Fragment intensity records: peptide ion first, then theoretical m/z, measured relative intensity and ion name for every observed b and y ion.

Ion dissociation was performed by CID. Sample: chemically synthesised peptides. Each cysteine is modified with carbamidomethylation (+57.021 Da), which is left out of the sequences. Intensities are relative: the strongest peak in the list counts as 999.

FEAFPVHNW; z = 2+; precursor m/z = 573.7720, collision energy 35
205.097, Intensität 10 y1; 277.118, Intensität 440 b2; 278.137, Intensität 40 y4++; 319.140, Intensität 20 y2; 326.664, Intensität 10 y5++; 348.155, Intensität 350 b3; 456.199, Intensität 60 y3; 471.727, Intensität 10 b8++; 495.224, Intensität 330 b4; 555.267, Intensität 40 y4
652.320, Intensität 999 y5; 691.345, Intensität 30 b6; 799.389, Intensität 280 y6; 828.404, Intensität 30 b7; 870.426, Intensität 689 y7; 942.447, Intensität 30 b8

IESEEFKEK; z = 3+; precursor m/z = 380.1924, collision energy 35
243.134, Intensität 120 b2; 276.155, Intensität 130 y2; 448.722, Intensität 999 y7++; 496.732, Intensität 10 b8++; 513.243, Intensität 370 y8++; 551.319, Intensität 20 y4; 588.251, Intensität 10 b5; 680.361, Intensität 20 y5

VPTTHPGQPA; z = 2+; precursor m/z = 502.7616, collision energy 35
187.108, Intensität 300 y2; 197.128, Intensität 40 b2; 298.176, Intensität 20 b3; 399.224, Intensität 10 b4; 404.701, Intensität 30 y8++; 409.711, Intensität 70 b8++; 453.227, Intensität 999 y9++; 458.238, Intensität 40 b9++; 469.241, Intensität 300 y5; 536.283, Intensität 240 b5
606.299, Intensität 30 y6; 690.357, Intensität 20 b7; 707.347, Intensität 50 y7; 808.395, Intensität 200 y8; 818.416, Intensität 629 b8; 905.448, Intensität 70 y9

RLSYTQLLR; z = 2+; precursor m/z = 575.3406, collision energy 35
175.119, Intensität 400 y1; 270.192, Intensität 60 b2; 288.203, Intensität 110 y2; 311.171, Intensität 30 b5++; 315.700, Intensität 20 y5++; 357.224, Intensität 80 b3; 375.201, Intensität 70 b6++; 401.287, Intensität 100 y3; 431.743, Intensität 80 b7++; 488.285, Intensität 50 b8++
497.290, Intensität 40 y8++; 520.288, Intensität 190 b4; 529.346, Intensität 130 y4; 621.336, Intensität 130 b5; 630.393, Intensität 180 y5; 749.394, Intensität 749 b6; 793.457, Intensität 120 y6; 862.478, Intensität 769 b7; 880.489, Intensität 579 y7; 975.562, Intensität 999 b8
993.573, Intensität 659 y8

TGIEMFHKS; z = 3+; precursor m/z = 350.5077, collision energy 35
159.076, Intensität 130 b2; 234.145, Intensität 30 y2; 259.640, Intensität 20 y4++; 272.160, Intensität 30 b3; 325.160, Intensität 90 y5++; 371.204, Intensität 60 y3; 389.681, Intensität 160 y6++; 401.203, Intensität 30 b4; 446.223, Intensität 709 y7++; 472.737, Intensität 30 b8++
474.734, Intensität 999 y8++; 518.272, Intensität 40 y4; 532.244, Intensität 20 b5; 649.313, Intensität 40 y5; 778.355, Intensität 10 y6

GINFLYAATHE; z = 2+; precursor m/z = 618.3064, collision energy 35
285.119, Intensität 210 y2; 386.167, Intensität 180 y3; 432.224, Intensität 210 b4; 457.204, Intensität 430 y4; 528.241, Intensität 629 y5; 533.254, Intensität 160 y9++; 544.780, Intensität 140 b10++; 545.308, Intensität 599 b5; 589.796, Intensität 30 y10++; 691.305, Intensität 999 y6
708.372, Intensität 280 b6; 779.409, Intensität 290 b7; 804.389, Intensität 430 y7; 850.446, Intensität 150 b8; 951.457, Intensität 320 y8; 1065.500, Intensität 190 y9; 1088.552, Intensität 440 b10

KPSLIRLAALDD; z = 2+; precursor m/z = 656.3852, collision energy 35
226.155, Intensität 95 b2; 440.292, Intensität 48 b8++; 475.811, Intensität 190 b9++; 532.353, Intensität 380 b10++; 539.355, Intensität 48 b5; 543.811, Intensität 48 y10++; 589.866, Intensität 999 b11++; 592.338, Intensität 238 y11++; 617.314, Intensität 48 y6; 773.415, Intensität 95 y7
879.577, Intensität 143 b8; 886.499, Intensität 143 y8; 950.615, Intensität 95 b9; 999.583, Intensität 95 y9; 1063.699, Intensität 48 b10; 1086.615, Intensität 285 y10; 1183.668, Intensität 380 y11

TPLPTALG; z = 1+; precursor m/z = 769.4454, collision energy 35
260.160, Intensität 20 y3; 312.192, Intensität 40 b3; 409.245, Intensität 40 b4; 458.261, Intensität 999 y5; 510.292, Intensität 120 b5; 571.345, Intensität 280 y6; 581.329, Intensität 380 b6; 668.398, Intensität 50 y7; 694.413, Intensität 799 b7